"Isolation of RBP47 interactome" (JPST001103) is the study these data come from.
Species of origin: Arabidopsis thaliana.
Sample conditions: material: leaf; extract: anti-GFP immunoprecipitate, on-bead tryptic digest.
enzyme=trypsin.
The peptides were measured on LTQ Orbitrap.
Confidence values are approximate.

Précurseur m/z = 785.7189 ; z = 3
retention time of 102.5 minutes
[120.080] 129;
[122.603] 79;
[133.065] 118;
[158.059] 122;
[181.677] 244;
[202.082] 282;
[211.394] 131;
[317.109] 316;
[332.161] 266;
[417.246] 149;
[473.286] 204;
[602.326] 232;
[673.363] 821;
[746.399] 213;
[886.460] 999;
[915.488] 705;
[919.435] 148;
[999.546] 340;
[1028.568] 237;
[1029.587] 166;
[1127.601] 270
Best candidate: NSDIDPQEAQQTLEIAEANLR
Certainty: probable, 90%
Alternatives: none close
Modifications: none | Bond coverage: 7 of 20 | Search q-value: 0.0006 | Protein match: ATP synthase epsilon chain, chloroplastic (atpE, P09468) | Protein positions: 84-104 | Residues whose order the peaks leave open: N1-S2, I4-T12, E14-I15, A18-R21
Fragment assignments:
202.082,b2
317.109,b3
473.286,y4
602.326,y5
673.363,y6
915.488,y8
1028.568,y9